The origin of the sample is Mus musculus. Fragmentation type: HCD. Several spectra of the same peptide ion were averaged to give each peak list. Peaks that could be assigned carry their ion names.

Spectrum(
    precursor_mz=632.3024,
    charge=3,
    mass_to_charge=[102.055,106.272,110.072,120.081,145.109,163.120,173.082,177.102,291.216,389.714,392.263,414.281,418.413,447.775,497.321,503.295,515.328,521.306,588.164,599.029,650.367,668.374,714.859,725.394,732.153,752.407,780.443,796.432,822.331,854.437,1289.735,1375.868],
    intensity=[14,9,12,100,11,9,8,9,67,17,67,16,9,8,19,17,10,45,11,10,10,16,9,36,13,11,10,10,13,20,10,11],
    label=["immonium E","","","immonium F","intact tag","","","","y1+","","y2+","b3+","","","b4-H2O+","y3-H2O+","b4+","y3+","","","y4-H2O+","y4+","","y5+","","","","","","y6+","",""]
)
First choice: (itraq4)-VLGTS(ph)ETEEGFETK(itraq4) (fair) or (itraq4)-VLGTSET(ph)EEGFETK(itraq4) (speculative) or (itraq4)-VLGT(ph)SETEEGFETK(itraq4) (speculative)
Positional isomers that this scan does not fully resolve.